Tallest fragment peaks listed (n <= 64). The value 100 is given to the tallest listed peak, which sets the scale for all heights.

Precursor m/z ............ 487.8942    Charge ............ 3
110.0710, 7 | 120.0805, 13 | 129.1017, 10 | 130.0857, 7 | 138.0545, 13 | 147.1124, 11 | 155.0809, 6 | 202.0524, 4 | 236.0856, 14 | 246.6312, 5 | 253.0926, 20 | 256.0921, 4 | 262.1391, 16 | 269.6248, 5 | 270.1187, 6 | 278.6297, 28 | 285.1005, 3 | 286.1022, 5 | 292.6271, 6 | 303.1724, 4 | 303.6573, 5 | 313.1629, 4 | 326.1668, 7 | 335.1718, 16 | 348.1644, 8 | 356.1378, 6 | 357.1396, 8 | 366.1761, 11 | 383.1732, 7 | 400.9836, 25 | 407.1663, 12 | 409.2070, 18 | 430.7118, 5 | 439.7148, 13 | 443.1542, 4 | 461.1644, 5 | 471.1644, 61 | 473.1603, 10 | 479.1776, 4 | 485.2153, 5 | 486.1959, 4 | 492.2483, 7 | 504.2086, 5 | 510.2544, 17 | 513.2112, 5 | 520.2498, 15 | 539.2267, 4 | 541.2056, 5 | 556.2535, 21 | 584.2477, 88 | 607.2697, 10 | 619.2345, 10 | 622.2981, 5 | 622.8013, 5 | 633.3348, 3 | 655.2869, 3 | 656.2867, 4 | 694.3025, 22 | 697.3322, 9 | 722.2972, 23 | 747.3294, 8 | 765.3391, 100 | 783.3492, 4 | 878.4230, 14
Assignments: [(147.1124, "y1"), (262.1391, "y2"), (409.2070, "y3"), (510.2544, "y4"), (607.2697, "y5"), (694.3025, "y6"), (765.3391, "y7"), (383.1732, "y7^2"), (878.4230, "y8"), (439.7148, "y8^2"), (622.2981, "y11^2"), (356.1378, "b3"), (471.1644, "b4"), (236.0856, "b4^2"), (584.2477, "b5"), (292.6271, "b5^2"), (697.3322, "b6"), (129.1017, "y1-H2O"), (130.0857, "y1-NH3"), (492.2483, "y4-H2O"), (747.3294, "y7-H2O"), (430.7118, "y8-H2O^2"), (155.0809, "b2-CH4SO"), (407.1663, "b4-CH4SO"), (520.2498, "b5-CH4SO"), (633.3348, "b6-CH4SO"), (556.2535, "a5"), (253.0926, "internal HD"), (256.0921, "internal ASD(-18.01)"), (285.1005, "internal M(+15.99)H"), (286.1022, "internal SD(-18.01)T"), (357.1396, "internal ASD(-18.01)T"), (366.1761, "internal HDI"), (461.1644, "internal D(-18.01)TFD"), (513.2112, "internal M(+15.99)HDI"), (110.0710, "H immonium"), (120.0805, "F immonium"), (622.8013, "y11^2 isotope")]
Candidate peptides:
1) AM(+15.99)HDIIASD(-18.01)TFDK [60%]
2) AM(+15.99)HDIIAS(-18.01)DTFDK [15%]
3) AM(+15.99)HDIIASDT(-18.01)FDK [15%]
The site of the modification is ambiguous.
Source protein: Periplasmic chaperone Spy (spy, Q8XDZ4); Residues: 86-98; Taxon: Escherichia coli

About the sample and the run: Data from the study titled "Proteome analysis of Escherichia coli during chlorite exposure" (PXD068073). The sample comes from Escherichia coli. The proteins had been digested by trypsin. The mass spectrometer used for acquisition was Orbitrap Astral.